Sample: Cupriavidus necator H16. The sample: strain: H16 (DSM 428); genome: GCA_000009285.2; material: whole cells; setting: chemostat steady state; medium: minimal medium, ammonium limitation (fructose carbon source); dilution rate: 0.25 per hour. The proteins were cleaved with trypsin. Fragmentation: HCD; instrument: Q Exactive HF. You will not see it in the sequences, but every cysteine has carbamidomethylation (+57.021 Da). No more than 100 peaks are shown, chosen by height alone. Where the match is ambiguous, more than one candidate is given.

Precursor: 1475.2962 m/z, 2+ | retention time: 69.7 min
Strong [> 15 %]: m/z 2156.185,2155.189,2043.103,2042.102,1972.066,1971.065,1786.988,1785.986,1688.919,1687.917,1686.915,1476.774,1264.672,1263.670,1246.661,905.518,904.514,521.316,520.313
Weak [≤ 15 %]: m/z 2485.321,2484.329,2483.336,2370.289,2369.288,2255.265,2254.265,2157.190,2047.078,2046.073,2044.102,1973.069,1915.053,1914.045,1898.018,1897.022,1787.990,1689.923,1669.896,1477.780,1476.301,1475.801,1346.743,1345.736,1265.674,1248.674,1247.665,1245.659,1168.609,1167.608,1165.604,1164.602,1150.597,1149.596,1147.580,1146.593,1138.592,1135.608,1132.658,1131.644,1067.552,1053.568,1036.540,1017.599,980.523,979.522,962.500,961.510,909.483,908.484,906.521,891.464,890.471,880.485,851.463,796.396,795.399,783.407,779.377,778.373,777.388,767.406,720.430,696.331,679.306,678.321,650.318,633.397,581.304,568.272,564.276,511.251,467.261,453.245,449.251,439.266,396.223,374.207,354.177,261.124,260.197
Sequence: GAGPALNDVLAGQVPIMVDNLPSSIPYIK
Estimated probability: 99%
Chemical formula: C133H217N33O40S | Monoisotopic mass: 2948.5681 Da | Precursor error: +3.3 ppm | Bond coverage: 19 of 28 | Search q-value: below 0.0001 | Protein match: Probable extra-cytoplasmic solute receptor (H16_A0592, Q0KE31) | Position in protein: 184-212 | Taxon: Cupriavidus necator | Neutral mass: 2948.578 Da
Marked peaks: 260.197 y2, 520.313 y4, 633.397 y5, 720.430 y6, 904.514 y8, 1017.599 y9, 1131.644 y10, 1246.661 y11, 1345.736 y12, 1686.915 y15, 1785.986 y16, 1914.045 y17, 1971.065 y18, 2042.102 y19, 2155.189 y20, 2254.265 y21, 2369.288 y22, 2483.336 y23, 354.177 b5, 467.261 b6, 581.304 b7, 696.331 b8, 795.399 b9, 908.484 b10, 979.522 b11, 1036.540 b12, 1164.602 b13, 1263.670 b14, 2046.073 b21, 1669.896 y15-NH3, 1897.022 y17-NH3, 449.251 b6-H2O, 564.276 b7-NH3, 678.321 b8-H2O, 679.306 b8-NH3, 777.388 b9-H2O, 778.373 b9-NH3, 890.471 b10-H2O, 891.464 b10-NH3, 961.510 b11-H2O, 962.500 b11-NH3, 1146.593 b13-H2O, 1147.580 b13-NH3, 1245.659 b14-H2O, 439.266 a6, 767.406 a9, 880.485 a10, 261.124 PY internal, 374.207 IPY internal, 396.223 PALN internal, 511.251 PALND internal, 521.316 y4 13C, 779.377 b9-NH3 13C, 796.396 b9 13C, 905.518 y8 13C, 906.521 y8 13C2, 909.483 b10 13C, 980.523 b11 13C, 1165.604 b13 13C, 1247.665 y11 13C, 1248.674 y11 13C2, 1264.672 b14 13C, 1265.674 b14 13C2, 1346.743 y12 13C, 1687.917 y15 13C, 1688.919 y15 13C2, 1689.923 y15 13C3, 1786.988 y16 13C, 1787.990 y16 13C2, 1898.018 y17-NH3 13C, 1915.053 y17 13C, 1972.066 y18 13C, 1973.069 y18 13C2, 2043.103 y19 13C, 2044.102 y19 13C2, 2047.078 b21 13C, 2156.185 y20 13C, 2157.190 y20 13C2, 2255.265 y21 13C, 2370.289 y22 13C, 2484.329 y23 13C, 2485.321 y23 13C2